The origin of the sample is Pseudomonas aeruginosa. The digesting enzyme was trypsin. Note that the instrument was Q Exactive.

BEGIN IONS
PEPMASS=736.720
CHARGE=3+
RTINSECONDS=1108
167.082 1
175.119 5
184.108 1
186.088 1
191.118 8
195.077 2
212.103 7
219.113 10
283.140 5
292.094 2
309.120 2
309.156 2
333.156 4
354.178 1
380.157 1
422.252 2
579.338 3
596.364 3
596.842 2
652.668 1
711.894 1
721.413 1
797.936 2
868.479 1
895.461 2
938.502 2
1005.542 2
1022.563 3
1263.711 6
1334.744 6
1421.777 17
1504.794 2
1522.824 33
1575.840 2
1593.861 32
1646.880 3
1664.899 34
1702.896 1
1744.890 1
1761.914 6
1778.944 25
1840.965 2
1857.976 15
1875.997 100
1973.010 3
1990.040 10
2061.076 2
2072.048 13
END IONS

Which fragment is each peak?
y(1) 175.119 | y(5) 596.364 | y(9) 1022.563 | y(11)++ 596.842 | y(12) 1263.711 | y(13) 1334.744 | y(14) 1421.777 | y(15) 1522.824 | y(16) 1593.861 | y(17) 1664.899 | y(18) 1778.944 | y(19) 1875.997 | y(19)++ 938.502 | y(20) 1990.040 | y(21) 2061.076 | b(2) 219.113 | b(3) 333.156 | y(5)-NH3 579.338 | y(7)-NH3 721.413 | y(8)-NH3 868.479 | y(9)-NH3 1005.542 | y(16)-H2O 1575.840 | y(17)-H2O 1646.880 | y(18)-NH3 1761.914 | y(19)-H2O 1857.976 | y(20)-NH3 1973.010 | a(2) 191.118 | internal-NP-CO 184.108 | internal-AN 186.088 | internal-NP 212.103 | internal-ANP 283.140 | internal-PNAA 354.178 | internal-PPAR 422.252

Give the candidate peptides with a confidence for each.
FANPNAATSAAGIHFAAPPARR
Est. probability: 99%

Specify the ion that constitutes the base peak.
Peak at m/z 1875.997, assigned y(19): the last 19 residues (PNAATSAAGIHFAAPPARR), charge 1+.

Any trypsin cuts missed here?
1: after R21.

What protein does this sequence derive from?
Lysyl endopeptidase (prpL, Q02SZ7), residues 50 to 71.